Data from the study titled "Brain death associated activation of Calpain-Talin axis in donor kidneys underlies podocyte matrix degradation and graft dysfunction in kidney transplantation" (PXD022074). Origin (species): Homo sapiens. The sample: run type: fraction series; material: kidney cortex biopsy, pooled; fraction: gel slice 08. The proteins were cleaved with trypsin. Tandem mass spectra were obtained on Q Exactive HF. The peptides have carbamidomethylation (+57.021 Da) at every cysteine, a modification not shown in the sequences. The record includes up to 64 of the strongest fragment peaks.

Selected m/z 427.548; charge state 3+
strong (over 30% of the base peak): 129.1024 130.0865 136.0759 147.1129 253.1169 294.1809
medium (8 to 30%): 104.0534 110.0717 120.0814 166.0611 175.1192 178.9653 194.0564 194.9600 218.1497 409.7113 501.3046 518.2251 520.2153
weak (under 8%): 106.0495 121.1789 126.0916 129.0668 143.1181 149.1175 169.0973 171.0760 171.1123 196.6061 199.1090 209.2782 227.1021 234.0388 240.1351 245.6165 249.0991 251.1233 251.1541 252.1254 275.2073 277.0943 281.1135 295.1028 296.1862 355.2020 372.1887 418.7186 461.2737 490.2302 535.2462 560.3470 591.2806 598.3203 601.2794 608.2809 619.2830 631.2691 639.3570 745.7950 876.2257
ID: (ac)-KNSYMNPEKK
Match confidence: 0.80
Runners-up: none close
Precursor neutral mass: 1279.622 Da
Marked peaks: y1 at 147.11, y1-18 at 129.10, y1-17 at 130.09, Y immonium at 136.08, y4 at 501.30, M immonium at 104.05, b4-17 at 518.23, y5-17 at 598.32, y4^2 at 251.15, y2 at 275.21, b4 at 535.25, b3 at 372.19, y8-17^2 at 490.23, a1 at 143.12, b1 at 171.11